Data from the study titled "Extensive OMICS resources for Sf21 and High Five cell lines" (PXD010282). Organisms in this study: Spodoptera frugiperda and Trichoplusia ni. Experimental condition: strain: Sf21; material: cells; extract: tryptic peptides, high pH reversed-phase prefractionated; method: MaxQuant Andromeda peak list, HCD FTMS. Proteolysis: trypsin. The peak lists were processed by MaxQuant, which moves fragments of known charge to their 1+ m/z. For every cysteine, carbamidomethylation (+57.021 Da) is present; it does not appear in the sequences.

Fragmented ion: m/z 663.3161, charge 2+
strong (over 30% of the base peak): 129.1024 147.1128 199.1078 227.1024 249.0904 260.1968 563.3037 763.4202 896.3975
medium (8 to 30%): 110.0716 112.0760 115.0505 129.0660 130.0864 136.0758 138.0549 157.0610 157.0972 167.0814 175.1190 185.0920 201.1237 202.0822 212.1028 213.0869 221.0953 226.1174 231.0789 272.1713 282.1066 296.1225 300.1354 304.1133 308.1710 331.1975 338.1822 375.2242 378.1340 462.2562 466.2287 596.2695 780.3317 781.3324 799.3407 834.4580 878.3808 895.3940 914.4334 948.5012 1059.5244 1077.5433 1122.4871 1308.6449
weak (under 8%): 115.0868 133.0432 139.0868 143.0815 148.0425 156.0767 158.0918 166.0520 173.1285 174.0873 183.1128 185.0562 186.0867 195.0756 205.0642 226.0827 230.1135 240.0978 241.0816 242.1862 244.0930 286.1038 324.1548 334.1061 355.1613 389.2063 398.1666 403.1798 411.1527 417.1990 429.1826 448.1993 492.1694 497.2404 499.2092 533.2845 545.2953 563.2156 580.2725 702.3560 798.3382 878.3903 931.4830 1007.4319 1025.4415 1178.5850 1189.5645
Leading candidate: M[Oxidation]TENATVTSDLK (prob. 0.99)
Modifications: oxidation on M1
Error: -0.3 ppm
Explained intensity: 38%
Bond coverage: 10 of 11
Protein's organism: Spodoptera frugiperda
Stretches of unproven order: T6-V7
Annotated peaks: 260.1968 y2; 249.0904 b2; 563.3037 y5; 129.1024 y1-H2O; 147.1128 y1; 763.4202 y7; 948.5012 y9; 221.0953 a2; 834.4580 y8; 1077.5433 y10; 462.2562 y4; 185.0920 b2-CH4SO; 130.0864 y1-NH3; 304.1133 internal TSD; 231.0789 b2-H2O; 375.2242 y3; 378.1340 b3; 1059.5244 y10-H2O; 286.1038 internal TSD-H2O; 563.2156 b5; 403.1798 internal VTSD; 1178.5850 y11; 417.1990 internal TSDL; 389.2063 internal TVTS; 242.1862 y2-H2O; 545.2953 y5-H2O